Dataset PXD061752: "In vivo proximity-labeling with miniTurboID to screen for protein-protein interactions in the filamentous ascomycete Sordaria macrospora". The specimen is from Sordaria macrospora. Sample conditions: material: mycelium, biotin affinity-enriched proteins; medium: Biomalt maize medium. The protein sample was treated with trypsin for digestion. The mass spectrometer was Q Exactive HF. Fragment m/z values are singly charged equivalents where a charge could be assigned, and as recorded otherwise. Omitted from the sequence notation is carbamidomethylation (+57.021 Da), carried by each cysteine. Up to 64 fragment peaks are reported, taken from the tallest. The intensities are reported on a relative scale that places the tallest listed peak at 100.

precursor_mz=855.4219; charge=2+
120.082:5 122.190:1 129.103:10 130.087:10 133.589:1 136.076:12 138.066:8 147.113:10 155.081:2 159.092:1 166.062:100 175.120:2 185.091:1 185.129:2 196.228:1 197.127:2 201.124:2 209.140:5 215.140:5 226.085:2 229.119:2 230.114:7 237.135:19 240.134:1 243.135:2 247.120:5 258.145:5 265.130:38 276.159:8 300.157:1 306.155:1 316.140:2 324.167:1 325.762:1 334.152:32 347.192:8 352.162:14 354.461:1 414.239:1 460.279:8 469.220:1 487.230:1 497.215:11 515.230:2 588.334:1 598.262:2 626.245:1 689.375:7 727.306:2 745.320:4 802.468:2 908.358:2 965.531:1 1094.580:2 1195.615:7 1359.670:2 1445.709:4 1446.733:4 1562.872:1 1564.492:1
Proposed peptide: [+27.9949]-HVSYTEYLTQLAEK, fairly confident, 90%
Modifications: formylation on the N-terminus | Formula: C77H116N18O26 | Explained intensity: 88% | Bonds covered: 13 of 13 | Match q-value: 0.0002 | Source protein: Hyaluronan/mRNA-binding protein domain-containing protein (SMACR_05296, A0A8S8ZNC7) | Protein positions: 176-189 | Species: Sordaria macrospora
Peak labels: {"129.103": "y1-H2O", "130.087": "y1-NH3", "136.076": "imm Y", "138.066": "a1", "147.113": "y1", "166.062": "b1", "185.129": "int LA", "197.127": "int LT-H2O", "215.140": "int LT", "230.114": "int TQ", "237.135": "a2", "247.120": "b2-H2O", "258.145": "y2-H2O", "265.130": "b2", "276.159": "y2", "324.167": "a3", "334.152": "b3-H2O", "347.192": "y3", "352.162": "b3", "460.279": "y4", "487.230": "a4", "497.215": "b4-H2O", "515.230": "b4", "588.334": "y5", "598.262": "b5-H2O", "689.375": "y6", "727.306": "b6-H2O", "745.320": "b6", "802.468": "y7", "965.531": "y8", "1094.580": "y9", "1195.615": "y10", "1445.709": "y12"}